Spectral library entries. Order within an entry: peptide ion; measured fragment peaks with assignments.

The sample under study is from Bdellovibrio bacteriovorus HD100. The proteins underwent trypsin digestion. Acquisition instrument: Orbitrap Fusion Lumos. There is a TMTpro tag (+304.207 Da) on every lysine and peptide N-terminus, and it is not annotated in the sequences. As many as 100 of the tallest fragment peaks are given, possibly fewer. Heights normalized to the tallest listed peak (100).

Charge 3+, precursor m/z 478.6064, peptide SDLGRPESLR
mz[226.813]=17.2
mz[226.829]=29.1
mz[230.170]=12.5
mz[232.176]=4.9
mz[233.180]=11.2
mz[271.176]=2.9 "y2-NH3"
mz[271.861]=2.6
mz[285.010]=2.8
mz[288.203]=2.7 "y2"
mz[299.062]=9.0
mz[301.169]=7.4 "y5 2+"
mz[305.215]=10.3 "tag ion"
mz[323.225]=42.6
mz[327.214]=8.0 "int(LGR)"
mz[355.070]=5.3
mz[374.235]=4.0
mz[375.233]=12.6 "y3"
mz[388.288]=4.3
mz[392.245]=3.4 "b1"
mz[417.244]=9.0 "b5 2+"
mz[451.320]=14.3
mz[464.272]=100.0 "y8 2+"
mz[507.273]=49.4 "b2"
mz[518.324]=5.0
mz[521.784]=5.5 "y9 2+"
mz[530.292]=8.9 "b7 2+"
mz[538.352]=18.4
mz[556.354]=11.9
mz[559.810]=7.2
mz[565.358]=8.5
mz[573.807]=15.3 "b8 2+"
mz[584.303]=7.2 "y5-NH3"
mz[601.328]=57.9 "y5"
mz[636.431]=30.2
mz[636.835]=31.8
mz[636.896]=36.6
mz[636.921]=27.3
mz[637.336]=64.8
mz[637.395]=72.8
mz[638.893]=45.5
mz[639.845]=26.5
mz[738.469]=4.1
mz[741.453]=4.2
mz[745.383]=4.5
mz[754.421]=4.5
mz[794.413]=3.7
mz[795.419]=6.3
mz[797.423]=22.3 "y7-NH3"
mz[800.435]=19.4
mz[801.437]=25.8
mz[872.343]=3.4
mz[910.515]=5.7 "y8-NH3"
mz[950.567]=8.8
mz[951.562]=10.8
mz[954.566]=5.8
mz[956.578]=8.0
mz[969.585]=3.7
mz[1025.541]=5.4 "y9-NH3"
mz[1042.603]=5.2
mz[1071.565]=5.0
mz[1095.625]=4.0
mz[1099.573]=3.6
mz[1110.710]=16.7
mz[1111.632]=23.5
mz[1112.719]=16.7
mz[1113.639]=36.1
mz[1118.725]=11.1
mz[1119.658]=32.1
mz[1123.676]=35.4
mz[1125.674]=9.6
mz[1142.643]=7.7
Estimated probability: 0.98

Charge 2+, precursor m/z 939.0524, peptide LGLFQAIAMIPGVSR
mz[226.814]=100.0
mz[226.830]=82.1
mz[243.414]=12.3
mz[245.859]=12.7
mz[250.239]=11.5
mz[305.214]=14.6 "tag ion"
mz[325.160]=11.1
mz[369.874]=12.0
mz[418.298]=37.6 "b1"
mz[432.264]=12.3
mz[467.788]=19.3
mz[475.320]=19.9 "b2"
mz[486.629]=11.7
mz[498.269]=13.7 "y5-NH3"
mz[515.293]=41.4 "y5"
mz[588.402]=19.2 "b3"
mz[735.470]=20.6 "b4"
mz[745.406]=19.1
mz[745.477]=15.7
mz[823.381]=11.6
mz[830.453]=17.2 "y8"
mz[863.529]=24.7 "b5"
mz[934.568]=29.7 "b6"
mz[943.540]=18.2 "y9"
mz[985.768]=13.5
mz[1014.578]=24.8 "y10"
mz[1047.651]=15.5 "b7"
mz[1118.684]=33.5 "b8"
mz[1142.630]=23.2 "y11"
mz[1249.734]=19.5 "b9"
mz[1289.703]=36.3 "y12"
mz[1459.808]=35.4 "y14"
mz[1715.965]=86.1
mz[1719.972]=98.2
mz[1721.977]=64.1
Estimated probability: 0.99